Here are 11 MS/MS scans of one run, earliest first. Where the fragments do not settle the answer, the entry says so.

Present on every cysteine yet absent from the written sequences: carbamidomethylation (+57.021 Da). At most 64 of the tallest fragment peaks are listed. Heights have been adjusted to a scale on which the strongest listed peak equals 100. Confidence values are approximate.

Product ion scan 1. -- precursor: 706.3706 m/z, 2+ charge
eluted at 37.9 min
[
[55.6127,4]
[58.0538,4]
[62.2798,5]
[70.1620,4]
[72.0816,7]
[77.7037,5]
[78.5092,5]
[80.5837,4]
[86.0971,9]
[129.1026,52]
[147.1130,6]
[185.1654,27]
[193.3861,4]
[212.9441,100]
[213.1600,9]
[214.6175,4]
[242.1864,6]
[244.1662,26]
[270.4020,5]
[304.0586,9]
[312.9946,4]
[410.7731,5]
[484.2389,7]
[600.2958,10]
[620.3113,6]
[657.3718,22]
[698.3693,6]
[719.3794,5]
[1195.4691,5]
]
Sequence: VLKDEETISSYK - 0.90
Calculated mass: 1410.7242 Da
Protein's organism: Cryptococcus neoformans
Residues the ladder does not order: V1-L2, K3-E6, T7-I8, S9-Y11
Matched peaks: imm. V (72.08); imm. L/I (86.10); y1-H2O (129.10); y1 (147.11); a2 (185.17); b2 (213.16); y4 (484.24); y10^2+ (600.30); y6 (698.37)

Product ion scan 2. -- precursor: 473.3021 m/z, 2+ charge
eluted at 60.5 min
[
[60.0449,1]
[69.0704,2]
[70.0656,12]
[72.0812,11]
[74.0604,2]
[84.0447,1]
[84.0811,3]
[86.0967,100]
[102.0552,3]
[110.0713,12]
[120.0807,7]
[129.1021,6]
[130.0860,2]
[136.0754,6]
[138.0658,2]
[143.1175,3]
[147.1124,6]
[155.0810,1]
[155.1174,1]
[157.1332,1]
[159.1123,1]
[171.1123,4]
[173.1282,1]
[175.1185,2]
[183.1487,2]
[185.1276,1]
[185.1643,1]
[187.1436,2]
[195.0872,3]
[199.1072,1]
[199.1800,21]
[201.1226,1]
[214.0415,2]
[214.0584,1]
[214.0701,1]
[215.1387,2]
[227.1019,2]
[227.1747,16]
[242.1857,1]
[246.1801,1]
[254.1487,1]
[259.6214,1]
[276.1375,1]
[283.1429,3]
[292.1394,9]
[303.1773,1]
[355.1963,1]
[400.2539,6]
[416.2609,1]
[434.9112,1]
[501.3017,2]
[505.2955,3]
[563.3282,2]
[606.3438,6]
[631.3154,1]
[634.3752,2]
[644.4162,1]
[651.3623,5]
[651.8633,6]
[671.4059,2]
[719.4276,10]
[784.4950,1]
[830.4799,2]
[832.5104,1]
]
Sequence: ILITGTSLK - 0.99
Calculated mass: 944.5906 Da
Protein's organism: Cryptococcus neoformans
Residues the ladder does not order: G5-L8
Matched peaks: imm. S (60.04); imm. T (74.06); imm. K-NH3 (84.08); imm. L/I (86.10); y1-H2O (129.10); y1-NH3 (130.09); y1 (147.11); int SL-CO (173.13); int IT-CO (187.14); a2 (199.18); int SL (201.12); int IT (215.14); b2 (227.17); y2-H2O (242.19); y5 (505.30); y6 (606.34); y7 (719.43); y8 (832.51)
Probable co-eluting peptide: LPGHPELGLTPGVK/3 at m/z 472.27, with y2 (246.18); y4 (400.25); y5 (501.30); b6 (631.32); y7 (671.41); y8 (784.50)

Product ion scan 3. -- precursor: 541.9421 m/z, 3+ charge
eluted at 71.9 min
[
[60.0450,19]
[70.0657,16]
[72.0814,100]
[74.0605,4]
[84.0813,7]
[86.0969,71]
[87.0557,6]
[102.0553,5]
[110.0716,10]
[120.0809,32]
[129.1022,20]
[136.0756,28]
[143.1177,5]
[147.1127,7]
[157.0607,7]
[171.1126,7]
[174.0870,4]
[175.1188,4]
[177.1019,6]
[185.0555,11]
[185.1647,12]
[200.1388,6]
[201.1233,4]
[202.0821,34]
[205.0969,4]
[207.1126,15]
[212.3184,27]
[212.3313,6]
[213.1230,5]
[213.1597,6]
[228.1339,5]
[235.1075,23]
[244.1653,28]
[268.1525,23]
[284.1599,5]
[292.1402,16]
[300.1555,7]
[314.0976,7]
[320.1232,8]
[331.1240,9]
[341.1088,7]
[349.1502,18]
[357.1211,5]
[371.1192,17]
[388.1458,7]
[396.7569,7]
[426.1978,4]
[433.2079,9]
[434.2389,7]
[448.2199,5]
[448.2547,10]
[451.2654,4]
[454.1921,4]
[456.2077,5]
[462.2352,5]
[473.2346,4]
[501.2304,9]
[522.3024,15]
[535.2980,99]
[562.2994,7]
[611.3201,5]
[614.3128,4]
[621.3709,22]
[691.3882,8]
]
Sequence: SNEGILGFDGVPGHPK - 0.99
Calculated mass: 1622.8053 Da
Protein's organism: Cryptococcus neoformans
Residues the ladder does not order: S1-N2, G7-D9, G10-V11, P12-H14
Matched peaks: a1 (60.05); imm. P (70.07); imm. V (72.08); y1^2+ (74.06); imm. K-NH3 (84.08); imm. L/I (86.10); imm. N (87.06); imm. E (102.06); imm. H (110.07); imm. F (120.08); y1-H2O (129.10); int GI-CO (143.12); y1 (147.11); int GI (171.11); a2 (174.09); int GF-CO (177.10); b2-NH3 (185.06); b2 (202.08); int GF (205.10); y2 (244.17); y5^2+ (268.15); int PGH (292.14); int EGI (300.16); b3-NH3 (314.10); int GFD (320.12); b3 (331.12); b4-NH3 (371.12); b4 (388.15); int LGFD (433.21); a5 (473.23); b5 (501.23); y5 (535.30); y11^2+ (562.30); b6 (614.31); y7 (691.39)

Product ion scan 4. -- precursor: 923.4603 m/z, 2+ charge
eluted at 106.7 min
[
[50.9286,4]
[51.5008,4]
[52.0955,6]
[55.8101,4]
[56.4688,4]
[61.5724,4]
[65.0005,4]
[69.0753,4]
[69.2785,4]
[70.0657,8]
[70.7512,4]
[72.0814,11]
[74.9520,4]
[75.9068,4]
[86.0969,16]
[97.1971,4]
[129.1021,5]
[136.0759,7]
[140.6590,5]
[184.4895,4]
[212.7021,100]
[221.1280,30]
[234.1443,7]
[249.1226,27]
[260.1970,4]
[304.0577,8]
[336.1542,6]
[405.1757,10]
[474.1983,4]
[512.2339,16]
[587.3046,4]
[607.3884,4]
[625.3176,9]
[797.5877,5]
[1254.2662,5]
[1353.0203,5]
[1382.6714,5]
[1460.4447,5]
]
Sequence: TFSSSSPDVSLLLDYSK - 0.90
Calculated mass: 1844.9044 Da
Protein's organism: Cryptococcus neoformans
Residues the ladder does not order: T1-F2, S4-L12, D14-Y15, S16-K17
Matched peaks: imm. P (70.07); imm. V (72.08); imm. L/I (86.10); y1-H2O (129.10); imm. Y (136.08); a2 (221.13); y2 (234.14); b2 (249.12); b3 (336.15); b4-H2O (405.18); y4 (512.23); y5 (625.32)

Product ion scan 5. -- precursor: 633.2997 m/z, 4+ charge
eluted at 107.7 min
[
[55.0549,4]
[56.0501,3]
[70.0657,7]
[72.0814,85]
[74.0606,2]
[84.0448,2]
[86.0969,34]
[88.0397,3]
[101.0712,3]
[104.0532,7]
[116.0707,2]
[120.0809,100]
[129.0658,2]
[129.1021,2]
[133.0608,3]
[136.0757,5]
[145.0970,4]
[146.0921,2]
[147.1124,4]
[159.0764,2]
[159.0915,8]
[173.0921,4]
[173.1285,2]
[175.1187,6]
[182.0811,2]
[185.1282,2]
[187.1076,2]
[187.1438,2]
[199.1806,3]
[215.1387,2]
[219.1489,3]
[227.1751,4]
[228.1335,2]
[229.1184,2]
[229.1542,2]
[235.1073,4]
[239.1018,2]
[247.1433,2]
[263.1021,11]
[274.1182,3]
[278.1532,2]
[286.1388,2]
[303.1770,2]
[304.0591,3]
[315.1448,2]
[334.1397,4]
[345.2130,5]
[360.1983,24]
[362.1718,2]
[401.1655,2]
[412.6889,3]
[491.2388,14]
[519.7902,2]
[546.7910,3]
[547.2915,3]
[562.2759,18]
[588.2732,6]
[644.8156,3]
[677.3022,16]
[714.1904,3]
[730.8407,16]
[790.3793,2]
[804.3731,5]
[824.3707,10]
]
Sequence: LTGHQTHGDLDIGDFVFDAMGQR - 0.99
Calculated mass: 2529.1707 Da
Protein's organism: Cryptococcus neoformans
Residues the ladder does not order: L1-T2, G3-D11, G13-D14
Matched peaks: imm. V (72.08); imm. T (74.06); imm. Q-NH3 (84.04); imm. L/I (86.10); imm. D (88.04); imm. Q (101.07); imm. M (104.05); imm. F (120.08); int TG (159.08); y1 (175.12); a2 (187.14); b2 (215.14); int FV-CO (219.15); int DL (229.12); int DF-CO (235.11); int FV (247.14); int DF (263.10); int GDL (286.14); y2 (303.18); int FDA (334.14); y3 (360.20); int DFV (362.17); int GDLD (401.17); y7^2+ (412.69); y4 (491.24); y5 (562.28); b11^2+ (588.27); b12^2+ (644.82); y6 (677.30); b14^2+ (730.84); b15^2+ (804.37); y7 (824.37)

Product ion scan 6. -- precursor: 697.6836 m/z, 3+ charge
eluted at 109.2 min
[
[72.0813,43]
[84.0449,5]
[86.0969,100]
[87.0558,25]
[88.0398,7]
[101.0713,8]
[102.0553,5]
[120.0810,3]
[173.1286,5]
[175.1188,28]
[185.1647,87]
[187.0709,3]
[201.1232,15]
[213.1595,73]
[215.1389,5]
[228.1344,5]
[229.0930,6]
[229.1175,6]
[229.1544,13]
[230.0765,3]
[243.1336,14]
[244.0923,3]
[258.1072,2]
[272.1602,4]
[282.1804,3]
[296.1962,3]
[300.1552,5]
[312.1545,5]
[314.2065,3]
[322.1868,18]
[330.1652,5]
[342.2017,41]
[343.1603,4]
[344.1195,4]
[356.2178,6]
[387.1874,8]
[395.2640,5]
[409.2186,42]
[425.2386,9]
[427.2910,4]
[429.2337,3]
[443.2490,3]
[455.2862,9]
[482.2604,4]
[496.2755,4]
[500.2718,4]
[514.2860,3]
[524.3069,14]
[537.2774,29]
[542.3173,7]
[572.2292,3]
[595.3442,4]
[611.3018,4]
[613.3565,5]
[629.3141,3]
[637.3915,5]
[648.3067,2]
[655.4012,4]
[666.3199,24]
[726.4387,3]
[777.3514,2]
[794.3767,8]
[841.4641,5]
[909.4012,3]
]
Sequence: VLELSLADLNNDQEQSFR - 0.99
Calculated mass: 2090.0280 Da
Protein's organism: Cryptococcus neoformans
Residues the ladder does not order: V1-L2, L9-N11
Matched peaks: imm. V (72.08); imm. E-H2O (84.04); imm. L/I (86.10); imm. N (87.06); imm. D (88.04); imm. Q (101.07); imm. E (102.06); imm. F (120.08); int LS-CO (173.13); y1 (175.12); a2 (185.16); int AD (187.07); int LS (201.12); b2 (213.16); int LE-CO (215.14); int LN (228.13); int NN (229.09); int DL (229.12); int ND (230.08); int LE (243.13); int DQ (244.09); int QE (258.11); int SLA (272.16); int LAD (300.16); int ELS-H2O (312.15); a3 (314.21); y2 (322.19); int ELS (330.17); b3 (342.20); int DLN (343.16); int NND (344.12); int LEL (356.22); int SLAD (387.19); y3 (409.22); a4 (427.29); int LELS (443.25); b4 (455.29); b5-H2O (524.31); y4 (537.28); b5 (542.32); b6-H2O (637.39); y5-H2O (648.31); b6 (655.40); y5 (666.32); b7 (726.44); y6-NH3 (777.35); y6 (794.38); b8 (841.46); y7 (909.40)

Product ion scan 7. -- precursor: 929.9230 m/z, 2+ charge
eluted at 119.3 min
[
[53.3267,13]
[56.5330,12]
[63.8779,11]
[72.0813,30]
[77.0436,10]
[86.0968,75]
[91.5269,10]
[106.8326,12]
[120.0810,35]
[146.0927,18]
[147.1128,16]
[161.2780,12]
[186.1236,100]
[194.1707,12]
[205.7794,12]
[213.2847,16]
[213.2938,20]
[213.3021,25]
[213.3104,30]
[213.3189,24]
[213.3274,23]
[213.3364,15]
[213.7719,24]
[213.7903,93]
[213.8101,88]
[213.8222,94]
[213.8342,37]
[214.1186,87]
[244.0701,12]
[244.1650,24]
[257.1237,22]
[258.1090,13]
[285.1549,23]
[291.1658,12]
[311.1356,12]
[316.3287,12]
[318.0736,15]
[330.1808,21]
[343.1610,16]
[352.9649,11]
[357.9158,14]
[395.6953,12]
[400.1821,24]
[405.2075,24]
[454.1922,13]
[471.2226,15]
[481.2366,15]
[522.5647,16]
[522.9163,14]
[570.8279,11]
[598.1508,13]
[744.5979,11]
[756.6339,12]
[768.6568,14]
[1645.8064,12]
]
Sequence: NVADAFNMEWYLNSGK - 0.90
Calculated mass: 1857.8356 Da
Protein's organism: Cryptococcus neoformans
Residues the ladder does not order: N1-V2, F6-L12, S14-G15
Matched peaks: imm. V (72.08); imm. L/I (86.10); imm. F (120.08); y1 (147.11); a2 (186.12); b2 (214.12); int ADA (258.11); b3 (285.15); y3 (291.17); b4 (400.18); y4 (405.21); b5-NH3 (454.19); b5 (471.22)

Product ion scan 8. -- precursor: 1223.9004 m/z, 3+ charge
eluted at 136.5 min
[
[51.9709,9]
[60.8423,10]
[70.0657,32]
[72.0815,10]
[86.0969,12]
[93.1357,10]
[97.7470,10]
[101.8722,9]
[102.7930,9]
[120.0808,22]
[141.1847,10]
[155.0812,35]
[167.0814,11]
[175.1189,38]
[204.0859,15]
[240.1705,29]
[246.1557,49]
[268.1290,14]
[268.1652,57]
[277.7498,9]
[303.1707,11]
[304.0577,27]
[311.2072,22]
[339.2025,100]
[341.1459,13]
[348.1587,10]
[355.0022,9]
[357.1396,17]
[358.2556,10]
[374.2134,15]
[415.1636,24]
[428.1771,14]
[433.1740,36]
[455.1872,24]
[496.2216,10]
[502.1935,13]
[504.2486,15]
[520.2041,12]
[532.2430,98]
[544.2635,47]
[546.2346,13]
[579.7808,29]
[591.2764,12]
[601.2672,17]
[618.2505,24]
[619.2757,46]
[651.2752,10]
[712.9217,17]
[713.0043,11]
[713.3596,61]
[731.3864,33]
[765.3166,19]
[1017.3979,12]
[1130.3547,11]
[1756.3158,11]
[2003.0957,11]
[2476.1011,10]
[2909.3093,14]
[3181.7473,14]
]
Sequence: NPENYFSDIEQAAFSPSTM[Oxidation]VPGIAPSGDPM[Oxidation]LQAR - 0.90
Calculated mass: 3668.6763 Da
Protein's organism: Cryptococcus neoformans
Residues the ladder does not order: N1-E3, S7-V20, P21-I23, P25-D28, P29-L31
Matched peaks: imm. P (70.07); imm. V (72.08); imm. L/I (86.10); imm. F (120.08); y1 (175.12); y2 (246.16); int PGI (268.17); int PGIA (339.20); b3 (341.15); int TM[Oxidation]V (348.16); int PSGD (357.14); y3 (374.21); int PSTM[Oxidation] (433.17); b4 (455.19); int PSTM[Oxidation]V (532.24); y10^2+ (544.26); y11^2+ (579.78); b5 (618.25); int PENYF (651.28); y14^2+ (713.36); y6 (731.39); b6 (765.32)

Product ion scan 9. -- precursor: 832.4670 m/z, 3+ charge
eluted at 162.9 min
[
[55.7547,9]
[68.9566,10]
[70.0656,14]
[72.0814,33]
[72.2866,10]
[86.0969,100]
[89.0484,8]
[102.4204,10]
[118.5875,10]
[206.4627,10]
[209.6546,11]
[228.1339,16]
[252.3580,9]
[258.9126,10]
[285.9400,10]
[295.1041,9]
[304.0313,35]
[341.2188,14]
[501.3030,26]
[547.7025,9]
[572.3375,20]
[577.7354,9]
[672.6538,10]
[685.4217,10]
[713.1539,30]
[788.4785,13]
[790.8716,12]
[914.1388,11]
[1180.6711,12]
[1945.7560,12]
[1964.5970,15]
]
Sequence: INLASSVAELQQQITDVIAPVASK - 0.60
Matched peaks: imm. P (70.07); imm. V (72.08); imm. L/I (86.10); b2 (228.13); b3 (341.22); y5 (501.30); y6 (572.34); y7 (685.42)

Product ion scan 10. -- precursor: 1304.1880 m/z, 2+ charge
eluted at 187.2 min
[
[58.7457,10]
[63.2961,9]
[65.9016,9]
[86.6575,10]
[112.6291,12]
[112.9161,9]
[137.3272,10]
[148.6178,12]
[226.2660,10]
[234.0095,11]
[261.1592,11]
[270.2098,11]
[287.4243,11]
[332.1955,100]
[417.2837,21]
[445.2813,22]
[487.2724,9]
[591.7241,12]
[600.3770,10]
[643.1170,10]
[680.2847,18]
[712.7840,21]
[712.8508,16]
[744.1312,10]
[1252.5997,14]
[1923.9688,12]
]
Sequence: LFAIPSFELLANLAVTNISSSDER - 0.60
Matched peaks: b2 (261.16); b3 (332.20); a4 (417.28); b4 (445.28); y6 (680.28)

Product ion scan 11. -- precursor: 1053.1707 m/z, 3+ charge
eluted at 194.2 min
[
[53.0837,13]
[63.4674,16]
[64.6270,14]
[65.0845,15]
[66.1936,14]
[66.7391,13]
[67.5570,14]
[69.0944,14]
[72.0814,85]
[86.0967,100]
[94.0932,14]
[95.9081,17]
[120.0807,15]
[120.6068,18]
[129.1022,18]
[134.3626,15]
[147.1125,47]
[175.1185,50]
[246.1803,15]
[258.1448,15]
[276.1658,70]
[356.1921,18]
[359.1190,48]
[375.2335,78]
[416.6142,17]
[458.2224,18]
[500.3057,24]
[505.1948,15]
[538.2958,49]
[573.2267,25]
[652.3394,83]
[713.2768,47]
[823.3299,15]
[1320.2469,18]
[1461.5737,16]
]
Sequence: EDNPYGFDVVAEATGVESLVNDAINYVTR - 0.90
Calculated mass: 3156.4888 Da
Protein's organism: Cryptococcus neoformans
Residues the ladder does not order: E1-N3, P4-F7, D8-I24
Matched peaks: imm. V (72.08); imm. L/I (86.10); imm. F (120.08); y1 (175.12); int TGV (258.14); y2 (276.17); b3 (359.12); y3 (375.23); y4 (538.30); y5 (652.34); b7 (823.33)

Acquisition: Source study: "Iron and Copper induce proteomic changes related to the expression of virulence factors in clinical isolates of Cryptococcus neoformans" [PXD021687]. This sample is of Cryptococcus neoformans VNI origin. Experimental condition: strain: clinical isolate 2807 (VNI); material: cytoplasmic protein extract of yeast cells; medium: minimal medium. Digestion protease: trypsin. The data come from Q Exactive HF.